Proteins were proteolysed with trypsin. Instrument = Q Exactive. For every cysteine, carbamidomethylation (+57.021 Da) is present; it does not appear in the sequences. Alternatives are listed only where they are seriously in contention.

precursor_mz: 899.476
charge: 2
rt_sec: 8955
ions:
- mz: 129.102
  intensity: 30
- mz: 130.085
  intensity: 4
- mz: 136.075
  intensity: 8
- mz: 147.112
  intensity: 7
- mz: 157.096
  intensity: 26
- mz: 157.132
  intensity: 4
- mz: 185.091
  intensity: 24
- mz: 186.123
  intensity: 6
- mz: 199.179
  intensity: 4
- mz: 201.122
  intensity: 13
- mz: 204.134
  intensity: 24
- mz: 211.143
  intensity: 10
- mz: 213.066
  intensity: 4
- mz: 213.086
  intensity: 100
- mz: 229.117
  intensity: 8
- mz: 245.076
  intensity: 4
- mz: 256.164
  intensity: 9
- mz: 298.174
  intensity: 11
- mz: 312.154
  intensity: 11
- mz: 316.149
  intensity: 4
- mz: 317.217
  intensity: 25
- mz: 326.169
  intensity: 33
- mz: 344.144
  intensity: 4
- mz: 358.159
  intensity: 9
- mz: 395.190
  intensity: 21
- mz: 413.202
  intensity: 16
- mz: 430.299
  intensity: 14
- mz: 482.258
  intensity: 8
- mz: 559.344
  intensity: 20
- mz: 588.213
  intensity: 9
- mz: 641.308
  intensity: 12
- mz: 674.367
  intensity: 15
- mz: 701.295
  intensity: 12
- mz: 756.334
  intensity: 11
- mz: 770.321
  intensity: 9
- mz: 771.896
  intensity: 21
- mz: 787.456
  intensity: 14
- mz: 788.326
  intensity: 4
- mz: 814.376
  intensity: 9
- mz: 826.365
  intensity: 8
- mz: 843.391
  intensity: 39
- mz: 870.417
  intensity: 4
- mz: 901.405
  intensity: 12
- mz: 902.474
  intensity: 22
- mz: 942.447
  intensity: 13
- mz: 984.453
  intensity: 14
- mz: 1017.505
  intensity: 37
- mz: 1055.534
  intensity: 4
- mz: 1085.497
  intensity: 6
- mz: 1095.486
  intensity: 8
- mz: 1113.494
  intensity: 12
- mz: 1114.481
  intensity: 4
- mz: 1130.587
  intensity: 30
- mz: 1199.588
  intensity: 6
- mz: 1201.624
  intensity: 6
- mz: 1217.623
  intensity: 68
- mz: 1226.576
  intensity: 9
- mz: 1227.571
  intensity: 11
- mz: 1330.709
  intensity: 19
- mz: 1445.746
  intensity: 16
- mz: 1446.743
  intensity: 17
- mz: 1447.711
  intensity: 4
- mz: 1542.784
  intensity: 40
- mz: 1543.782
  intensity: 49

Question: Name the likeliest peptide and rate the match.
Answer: GVVPDISLDDLDELLGK, 0.99

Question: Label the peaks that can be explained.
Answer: a2 = 129.10, y1-NH3 = 130.09, y1 = 147.11, b2 = 157.10, internal-PD-CO = 185.09, y2-H2O = 186.12, internal-IS = 201.12, y2 = 204.13, internal-PD = 213.09, internal-DI = 229.12, internal-DE = 245.08, b3 = 256.16, internal-VPD = 312.15, internal-DIS = 316.15, y3 = 317.22, internal-PDI = 326.17, internal-LDD = 344.14, internal-LDE = 358.16, internal-PDIS = 413.20, y4 = 430.30, y5 = 559.34, internal-PDISLD = 641.31, y6 = 674.37, y14(2+) = 771.90, y7 = 787.46, y8 = 902.47, y9 = 1017.51, y10 = 1130.59, y11 = 1217.62, y12 = 1330.71, y13 = 1445.75, y13 M+1 = 1446.74, y14 = 1542.78, y14 M+1 = 1543.78